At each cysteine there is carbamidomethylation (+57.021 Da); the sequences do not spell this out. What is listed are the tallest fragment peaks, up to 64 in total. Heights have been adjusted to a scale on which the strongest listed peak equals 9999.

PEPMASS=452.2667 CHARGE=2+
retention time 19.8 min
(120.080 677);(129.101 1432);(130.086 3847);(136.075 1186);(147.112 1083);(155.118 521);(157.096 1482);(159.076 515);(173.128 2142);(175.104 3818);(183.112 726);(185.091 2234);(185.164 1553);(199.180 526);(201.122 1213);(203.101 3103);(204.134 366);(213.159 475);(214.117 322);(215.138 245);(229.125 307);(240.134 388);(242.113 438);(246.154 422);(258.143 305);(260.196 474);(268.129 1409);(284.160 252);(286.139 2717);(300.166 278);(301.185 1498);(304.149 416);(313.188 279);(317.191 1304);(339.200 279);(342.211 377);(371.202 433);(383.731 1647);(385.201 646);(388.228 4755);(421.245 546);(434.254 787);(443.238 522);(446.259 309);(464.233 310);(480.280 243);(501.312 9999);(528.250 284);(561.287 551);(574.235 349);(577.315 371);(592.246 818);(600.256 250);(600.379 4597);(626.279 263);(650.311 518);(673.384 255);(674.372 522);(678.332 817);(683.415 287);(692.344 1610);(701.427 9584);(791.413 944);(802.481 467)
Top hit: TTTVLAAAR (99%)
Mods: none
Backbone bonds with an ion: 7 of 8
From protein: Probable replication factor C subunit 5 (F44B9.8, P34429)
Protein's organism: Caenorhabditis elegans
Neutral mass: 902.519 Da
Peak annotations:
246.154 y(2)
317.191 y(3)
388.228 y(4)
501.312 y(5)
600.379 y(6)
701.427 y(7)
802.481 y(8)
203.101 b(2)
304.149 b(3)
229.125 y(2)-NH3
300.166 y(3)-NH3
371.202 y(4)-NH3
683.415 y(7)-H2O
342.211 y(7)-H2O^2
185.091 b(2)-H2O
286.139 b(3)-H2O
175.104 a(2)
173.128 int. TV-CO
183.112 int. TV-H2O
185.164 int. VL-CO
201.122 int. TV
213.159 int. VL
214.117 int. AAA

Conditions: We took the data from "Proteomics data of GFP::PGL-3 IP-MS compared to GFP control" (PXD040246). Species sampled: Caenorhabditis elegans. Recorded for this sample: material: embryos; treatment: heat stress (26 °C); extract: GFP-Trap immunoprecipitation. Digestion of the proteins employed trypsin. Which instrument and fragmentation? Orbitrap Exploris 480 and HCD.